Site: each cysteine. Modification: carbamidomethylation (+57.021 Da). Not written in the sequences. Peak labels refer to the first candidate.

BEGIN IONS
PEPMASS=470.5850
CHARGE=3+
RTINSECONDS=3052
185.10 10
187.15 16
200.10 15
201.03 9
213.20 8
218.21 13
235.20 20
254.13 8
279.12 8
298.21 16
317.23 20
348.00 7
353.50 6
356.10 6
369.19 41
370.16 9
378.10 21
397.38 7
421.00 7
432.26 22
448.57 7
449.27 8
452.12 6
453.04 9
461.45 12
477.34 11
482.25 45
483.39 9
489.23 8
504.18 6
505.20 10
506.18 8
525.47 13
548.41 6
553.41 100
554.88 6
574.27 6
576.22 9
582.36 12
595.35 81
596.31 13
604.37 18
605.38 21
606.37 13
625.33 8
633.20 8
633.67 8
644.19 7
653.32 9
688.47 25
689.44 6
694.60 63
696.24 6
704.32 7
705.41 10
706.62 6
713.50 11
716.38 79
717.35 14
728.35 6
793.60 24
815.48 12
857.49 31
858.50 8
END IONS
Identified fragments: y2 = 218.21, y3 = 317.23, y4 = 432.26, y5 = 595.35, y5++ = 298.21, y6 = 694.60, y6++ = 348.00, y7 = 857.49, b2 = 254.13, b3 = 369.19, b3++ = 185.10, b4 = 482.25, b5 = 553.41, b6 = 716.38, b7 = 815.48, b3 isotope = 370.16, b4 isotope = 483.39, y5 isotope = 596.31, b6 isotope = 717.35, y7 isotope = 858.50
Best candidate: RPDIAYVYDVAK
Assignment confidence: secure, 99%
Alternatives: none close
Formula: C65H100N16O19 | Theoretical neutral mass: 1408.7351 Da | Share of listed intensity explained: 57% | Bonds covered: 9 of 11 | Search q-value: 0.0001 | Protein match: Serine/threonine-protein kinase Nek7 (Nek7, Q9ES74) | Residues: 282-293 | Residues the ladder does not order: R1-P2, A11-K12

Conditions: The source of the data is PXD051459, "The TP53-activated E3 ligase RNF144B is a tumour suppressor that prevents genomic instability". The sample was prepared from Mus musculus. The sample: material: oncogene-expressing (E1A, HRas G12V) mouse embryonic fibroblasts; genotype: control shRNA (Renilla); medium: DMEM with 10% FBS. Digested with trypsin. Mass spectrometer Orbitrap Eclipse, fragmentation HCD. Fragment tolerance: 0.5 m/z.